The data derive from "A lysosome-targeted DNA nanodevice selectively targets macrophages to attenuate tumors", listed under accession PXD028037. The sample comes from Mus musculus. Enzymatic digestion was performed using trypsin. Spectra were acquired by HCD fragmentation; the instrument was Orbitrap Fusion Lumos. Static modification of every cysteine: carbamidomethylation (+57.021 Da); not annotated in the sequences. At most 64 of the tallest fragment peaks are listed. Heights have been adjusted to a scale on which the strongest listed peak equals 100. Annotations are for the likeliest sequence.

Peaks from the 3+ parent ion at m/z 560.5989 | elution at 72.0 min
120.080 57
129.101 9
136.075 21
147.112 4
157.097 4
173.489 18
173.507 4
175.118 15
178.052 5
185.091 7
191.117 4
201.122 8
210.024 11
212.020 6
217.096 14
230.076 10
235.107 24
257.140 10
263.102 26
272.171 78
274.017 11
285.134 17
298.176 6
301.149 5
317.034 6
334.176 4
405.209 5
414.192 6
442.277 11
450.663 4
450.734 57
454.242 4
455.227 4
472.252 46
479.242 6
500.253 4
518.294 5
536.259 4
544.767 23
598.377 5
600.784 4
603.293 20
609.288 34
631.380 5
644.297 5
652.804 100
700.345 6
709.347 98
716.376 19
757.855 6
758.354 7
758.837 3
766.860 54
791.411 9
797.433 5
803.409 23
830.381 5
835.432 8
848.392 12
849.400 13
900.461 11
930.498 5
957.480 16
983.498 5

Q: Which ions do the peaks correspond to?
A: 175.118 = y_1+; 442.277 = y_4+; 598.377 = y_5+; 544.767 = y_9++; 609.288 = y_10++; 652.804 = y_11++; 709.347 = y_12++; 766.860 = y_13++; 263.102 = b_2+; 797.433 = y_7-NH3+; 536.259 = y_9-NH3++; 644.297 = y_11-NH3++; 700.345 = y_12-H2O++; 757.855 = y_13-H2O++; 235.107 = a_2+; 201.122 = int LS; 120.080 = immonium F; 758.354 = y_13-H2O++ 13C

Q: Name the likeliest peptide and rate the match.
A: FDLSENCSERPGLR
Certainty: 99%
Another precursor seems to contribute: YGPSLMPGGNK [z=2] - 147.112 = y_1+; 472.252 = y_5+; 603.293 = y_6+; 716.376 = y_7+; 803.409 = y_8+; 900.461 = y_9+; 957.480 = y_10+